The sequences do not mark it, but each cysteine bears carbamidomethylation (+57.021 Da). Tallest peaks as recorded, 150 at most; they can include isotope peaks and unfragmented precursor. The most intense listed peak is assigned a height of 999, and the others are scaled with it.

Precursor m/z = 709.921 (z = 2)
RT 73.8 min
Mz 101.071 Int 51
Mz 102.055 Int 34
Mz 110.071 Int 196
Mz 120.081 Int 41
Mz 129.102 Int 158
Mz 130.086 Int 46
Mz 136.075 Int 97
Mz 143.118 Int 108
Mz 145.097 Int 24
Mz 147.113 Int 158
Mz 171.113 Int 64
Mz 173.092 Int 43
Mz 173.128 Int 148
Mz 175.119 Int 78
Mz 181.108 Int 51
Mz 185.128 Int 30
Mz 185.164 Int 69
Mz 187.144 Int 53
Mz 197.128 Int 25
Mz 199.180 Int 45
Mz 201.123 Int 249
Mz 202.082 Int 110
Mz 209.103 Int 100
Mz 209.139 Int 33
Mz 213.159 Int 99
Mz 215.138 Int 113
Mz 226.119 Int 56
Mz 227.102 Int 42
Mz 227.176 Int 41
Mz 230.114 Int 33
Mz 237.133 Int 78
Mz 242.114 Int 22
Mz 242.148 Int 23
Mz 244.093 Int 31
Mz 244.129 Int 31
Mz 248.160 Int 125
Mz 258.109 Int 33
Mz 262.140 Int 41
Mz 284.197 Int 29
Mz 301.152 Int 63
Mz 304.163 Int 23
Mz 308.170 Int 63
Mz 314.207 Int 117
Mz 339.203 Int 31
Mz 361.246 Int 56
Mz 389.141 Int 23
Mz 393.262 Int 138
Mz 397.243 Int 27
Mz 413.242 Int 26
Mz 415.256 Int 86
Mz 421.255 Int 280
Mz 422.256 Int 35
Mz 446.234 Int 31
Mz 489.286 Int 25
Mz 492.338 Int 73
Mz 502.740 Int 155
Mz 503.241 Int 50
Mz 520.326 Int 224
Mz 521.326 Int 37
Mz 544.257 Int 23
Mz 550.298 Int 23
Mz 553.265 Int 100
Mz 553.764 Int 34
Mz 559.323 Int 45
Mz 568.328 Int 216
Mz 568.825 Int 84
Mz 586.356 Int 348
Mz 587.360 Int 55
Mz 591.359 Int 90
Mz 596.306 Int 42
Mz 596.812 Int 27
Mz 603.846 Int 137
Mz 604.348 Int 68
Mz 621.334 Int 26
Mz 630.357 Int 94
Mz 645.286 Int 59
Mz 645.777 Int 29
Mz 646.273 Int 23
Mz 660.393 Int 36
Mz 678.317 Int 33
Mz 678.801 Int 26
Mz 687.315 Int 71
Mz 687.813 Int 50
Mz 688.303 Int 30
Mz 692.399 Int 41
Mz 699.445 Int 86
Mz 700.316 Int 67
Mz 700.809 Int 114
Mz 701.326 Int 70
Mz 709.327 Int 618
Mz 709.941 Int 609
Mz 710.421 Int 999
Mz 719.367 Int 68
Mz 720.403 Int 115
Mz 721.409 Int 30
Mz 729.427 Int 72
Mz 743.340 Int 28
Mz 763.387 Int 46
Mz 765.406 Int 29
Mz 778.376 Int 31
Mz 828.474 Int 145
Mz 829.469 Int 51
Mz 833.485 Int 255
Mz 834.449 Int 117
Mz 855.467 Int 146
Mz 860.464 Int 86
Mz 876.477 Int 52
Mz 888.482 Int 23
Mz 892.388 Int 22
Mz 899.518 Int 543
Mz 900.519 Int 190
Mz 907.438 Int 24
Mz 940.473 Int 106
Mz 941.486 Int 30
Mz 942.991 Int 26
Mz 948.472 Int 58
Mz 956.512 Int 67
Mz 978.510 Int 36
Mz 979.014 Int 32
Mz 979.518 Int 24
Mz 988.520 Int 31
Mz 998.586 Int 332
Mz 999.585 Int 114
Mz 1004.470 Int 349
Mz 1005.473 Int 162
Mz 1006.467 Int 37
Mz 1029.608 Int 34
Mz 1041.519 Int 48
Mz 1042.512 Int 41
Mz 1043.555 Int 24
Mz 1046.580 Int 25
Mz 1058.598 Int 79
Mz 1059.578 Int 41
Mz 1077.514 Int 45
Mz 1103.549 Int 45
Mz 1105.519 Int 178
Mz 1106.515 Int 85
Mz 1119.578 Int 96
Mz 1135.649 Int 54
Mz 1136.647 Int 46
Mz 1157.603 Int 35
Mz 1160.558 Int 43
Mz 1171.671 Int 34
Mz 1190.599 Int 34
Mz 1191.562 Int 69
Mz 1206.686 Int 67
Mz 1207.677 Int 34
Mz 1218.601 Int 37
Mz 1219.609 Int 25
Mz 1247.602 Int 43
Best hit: VLAHVAEIPQLTK
ID confidence: near certain, 99%
Alternative assignments: -
Modifications: none
Chemical formula: C65H111N17O18
Matched intensity: 43%
Precursor neutral mass: 1417.827 Da
Stretches of unproven order: P9-Q10
Assignments:
- y8, 899.518
- y5, 586.356
- y9, 998.586
- b4, 421.255
- b8, 833.485
- b5, 520.326
- y10++, 568.328
- immonium H, 110.071
- y8 M+1, 900.519
- y1-H2O, 129.102
- y1, 147.113
- y7, 828.474
- a4, 393.262
- y11++, 603.846
- y2, 248.160
- b7, 720.403
- y9 M+1, 999.585
- internal LT, 215.138
- internal VA-CO, 143.118
- internal AH, 209.103
- b2, 213.159
- b6, 591.359
- y6, 699.445
- y10++ M+1, 568.825
- b10, 1058.598
- internal HV, 237.133
- a2, 185.164
- y11++ M+1, 604.348
- y11, 1206.686
- internal VA, 171.113
- internal AHV, 308.170
- internal PQ, 226.119
- y3, 361.246
- y5 M+1, 587.360
- y10, 1135.649
- internal LT-CO, 187.144
- internal AH-CO, 181.108
- immonium Q, 101.071
- y10 M+1, 1136.647
- y1-NH3, 130.086
- y10-H2O++, 559.323
- b5 M+1, 521.326
- y12++, 660.393
- b4 M+1, 422.256
- immonium E, 102.055
- b11, 1171.671
- internal HV-CO, 209.139
- internal IPQ, 339.203
- internal LA, 185.128
- b7 M+1, 721.409
- b3, 284.197
- internal VAEI, 413.242
- internal LT-H2O, 197.128
- internal QL, 242.148

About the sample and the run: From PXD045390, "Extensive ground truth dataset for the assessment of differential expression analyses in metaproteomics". Digestion of the proteins employed trypsin. Mass spectrometer Orbitrap Exploris 480, fragmentation HCD.